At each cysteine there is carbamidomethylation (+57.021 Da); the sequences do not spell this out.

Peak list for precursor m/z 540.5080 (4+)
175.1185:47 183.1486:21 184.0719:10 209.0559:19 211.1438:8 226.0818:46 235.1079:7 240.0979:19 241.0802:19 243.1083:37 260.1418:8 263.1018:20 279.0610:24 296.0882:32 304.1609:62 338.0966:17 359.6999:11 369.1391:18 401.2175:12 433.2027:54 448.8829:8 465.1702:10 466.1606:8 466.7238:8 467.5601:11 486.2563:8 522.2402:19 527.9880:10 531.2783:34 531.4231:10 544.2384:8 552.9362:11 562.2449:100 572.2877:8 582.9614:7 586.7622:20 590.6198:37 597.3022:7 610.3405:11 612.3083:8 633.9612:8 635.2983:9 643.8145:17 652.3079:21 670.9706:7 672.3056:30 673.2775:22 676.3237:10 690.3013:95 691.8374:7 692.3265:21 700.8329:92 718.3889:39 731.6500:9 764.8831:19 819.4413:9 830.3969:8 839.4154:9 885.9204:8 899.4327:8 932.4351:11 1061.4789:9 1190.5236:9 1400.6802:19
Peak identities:
175.1185 → y1
183.1486 → internal-PL-CO
211.1438 → internal-PL
226.0818 → b2-NH3
243.1083 → b2
260.1418 → internal-MK
304.1609 → y2
433.2027 → y3
466.7238 → y6²⁺
467.5601 → y10³⁺
522.2402 → y7-H2O²⁺
544.2384 → y4-H2O
562.2449 → y4
586.7622 → y8-H2O²⁺
652.3079 → y9²⁺
673.2775 → y5-NH3
690.3013 → y5
692.3265 → y10-NH3²⁺
700.8329 → y10²⁺
764.8831 → y11²⁺
830.3969 → y12²⁺
885.9204 → y13-NH3²⁺
932.4351 → y6
1061.4789 → y7
1190.5236 → y8
Candidate peptides:
- NQEQMKPLEEK(gg)QEEER (confidence 0.99)
Modifications: a diglycine remnant of ubiquitin on K11 | Explained intensity: 57% | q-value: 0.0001 | From protein: 26S proteasome regulatory subunit 4 (Psmc1, P62192) | Location: 81-96 | Species: Mus musculus | Observed mass: 2158.003 Da

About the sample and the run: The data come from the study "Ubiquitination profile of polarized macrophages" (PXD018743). organism=Mus musculus. For digestion, trypsin was used. Tandem mass spectra were obtained on Q Exactive by means of HCD fragmentation.